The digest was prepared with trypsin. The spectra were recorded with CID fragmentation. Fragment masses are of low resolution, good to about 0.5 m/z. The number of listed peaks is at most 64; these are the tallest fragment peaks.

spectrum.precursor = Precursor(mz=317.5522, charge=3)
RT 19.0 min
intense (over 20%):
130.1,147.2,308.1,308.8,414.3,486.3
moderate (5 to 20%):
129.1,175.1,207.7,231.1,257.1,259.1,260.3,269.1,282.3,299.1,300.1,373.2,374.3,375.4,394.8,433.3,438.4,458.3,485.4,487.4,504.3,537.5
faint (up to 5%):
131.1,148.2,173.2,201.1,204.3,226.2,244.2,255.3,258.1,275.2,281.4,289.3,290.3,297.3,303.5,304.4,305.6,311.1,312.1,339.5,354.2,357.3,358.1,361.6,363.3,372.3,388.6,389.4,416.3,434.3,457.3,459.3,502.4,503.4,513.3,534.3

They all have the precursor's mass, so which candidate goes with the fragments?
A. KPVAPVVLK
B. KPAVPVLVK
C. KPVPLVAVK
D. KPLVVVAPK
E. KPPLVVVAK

Answer: D (KPLVVVAPK).

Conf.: 0.90
Matched peaks: 129.1 y1-H2O; 130.1 y1-NH3; 147.2 y1; 207.7 y4++; 244.2 y2; 257.1 y5++; 260.3 b5-H2O++; 269.1 b5++; 414.3 y4; 438.4 b4; 513.3 y5; 537.5 b5